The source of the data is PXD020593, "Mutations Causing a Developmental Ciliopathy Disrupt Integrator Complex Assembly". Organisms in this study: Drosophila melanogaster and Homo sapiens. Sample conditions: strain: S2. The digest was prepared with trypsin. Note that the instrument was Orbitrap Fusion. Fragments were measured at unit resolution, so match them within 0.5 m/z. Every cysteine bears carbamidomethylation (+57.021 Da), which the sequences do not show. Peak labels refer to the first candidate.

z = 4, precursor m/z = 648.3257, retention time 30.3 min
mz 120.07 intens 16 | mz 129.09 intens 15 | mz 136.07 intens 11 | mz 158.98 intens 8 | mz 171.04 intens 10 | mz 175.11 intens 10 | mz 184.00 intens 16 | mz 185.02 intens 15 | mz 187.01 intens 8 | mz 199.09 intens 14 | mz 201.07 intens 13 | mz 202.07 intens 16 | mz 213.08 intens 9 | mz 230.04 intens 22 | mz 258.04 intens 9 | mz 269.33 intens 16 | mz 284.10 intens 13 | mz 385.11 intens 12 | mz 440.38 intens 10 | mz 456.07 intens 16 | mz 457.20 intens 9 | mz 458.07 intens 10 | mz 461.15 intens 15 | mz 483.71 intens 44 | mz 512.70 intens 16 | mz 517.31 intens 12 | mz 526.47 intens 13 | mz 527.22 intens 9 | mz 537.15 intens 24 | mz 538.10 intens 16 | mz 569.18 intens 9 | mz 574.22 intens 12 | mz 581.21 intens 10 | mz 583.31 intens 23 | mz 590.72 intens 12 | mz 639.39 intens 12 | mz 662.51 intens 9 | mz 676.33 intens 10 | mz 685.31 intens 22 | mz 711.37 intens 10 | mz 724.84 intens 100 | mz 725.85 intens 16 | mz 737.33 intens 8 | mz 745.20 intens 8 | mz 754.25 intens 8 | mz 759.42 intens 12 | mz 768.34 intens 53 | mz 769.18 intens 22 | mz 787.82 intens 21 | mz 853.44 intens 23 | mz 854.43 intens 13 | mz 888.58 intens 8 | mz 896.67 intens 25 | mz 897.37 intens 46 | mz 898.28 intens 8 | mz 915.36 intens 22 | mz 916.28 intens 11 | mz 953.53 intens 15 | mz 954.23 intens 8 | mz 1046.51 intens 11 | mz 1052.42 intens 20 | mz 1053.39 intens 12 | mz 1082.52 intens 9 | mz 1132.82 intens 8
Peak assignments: 724.84 is y12++, 768.34 is y7+, 897.37 is y16++, 483.71 is y12+++, 853.44 is y15++, 583.31 is y10++, 915.36 is y8+, 685.31 is b7+, 230.04 is b2+, 769.18 is y7+ M+1, 1052.42 is y9+, 120.07 is immonium F, 202.07 is a2+, 461.15 is y4+, 953.53 is y17++, 574.22 is y5+, 1053.39 is y9+ M+1, 1046.51 is y19++, 916.28 is y8+ M+1, 676.33 is y11++, 711.37 is y6+, 175.11 is y1+, 1082.52 is y20++, 1132.82 is y21++, 158.98 is immonium W
Top candidate: NDPTADALSGLSPWLHFGHISAQR
Match probability: 0.99
Matched intensity: 54%; From protein: Deoxyribodipyrimidine photo-lyase (phr, Q24443); Position in protein: 427-450; Residues the ladder does not order: N1-D2, D6-A7, G10-S12, S21-Q23